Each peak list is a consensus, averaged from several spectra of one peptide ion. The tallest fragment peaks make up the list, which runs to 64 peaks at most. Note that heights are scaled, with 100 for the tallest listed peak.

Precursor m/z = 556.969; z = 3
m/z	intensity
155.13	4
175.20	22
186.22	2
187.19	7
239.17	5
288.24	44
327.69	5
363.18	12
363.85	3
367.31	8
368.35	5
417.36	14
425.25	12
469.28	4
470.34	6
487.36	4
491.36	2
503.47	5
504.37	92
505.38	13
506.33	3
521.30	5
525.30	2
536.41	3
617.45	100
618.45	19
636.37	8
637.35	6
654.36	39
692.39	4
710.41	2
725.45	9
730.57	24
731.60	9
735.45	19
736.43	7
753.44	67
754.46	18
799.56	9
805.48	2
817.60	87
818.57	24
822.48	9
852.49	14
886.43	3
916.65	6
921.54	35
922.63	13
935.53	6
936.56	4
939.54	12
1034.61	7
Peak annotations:
175.20	y(1)
288.24	y(2)
417.36	y(3)
504.37	y(4)
617.45	y(5)
730.57	y(6)
817.60	y(7)
916.65	y(8)
367.31	b(3)
654.36	b(6)
327.69	b(6)^2
753.44	b(7)
852.49	b(8)
939.54	b(9)
470.34	b(9)^2
487.36	y(4)-17
799.56	y(7)-18
521.30	b(5)-18
636.37	b(6)-18
735.45	b(7)-18
921.54	b(9)-18
1034.61	b(10)-18
725.45	a(7)
505.38	y(4) M+1
618.45	y(5) M+1
731.60	y(6) M+1
754.46	b(7) M+1
818.57	y(7) M+1
922.63	b(9)-18 M+1
What it could be: {"TQHTADVVSLLSEIR": "high, 99%"}
Formula: C71H121N21O25
Monoisotopic mass: 1667.8842 Da
Intensity explained: 87%
Backbone bonds with an ion: 10 of 14
Residues the ladder does not order: T1-H3, T4-D6

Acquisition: The sample material stems from Zea mays. Spectra were acquired by HCD fragmentation. Fragment masses are of low resolution, good to about 0.5 m/z.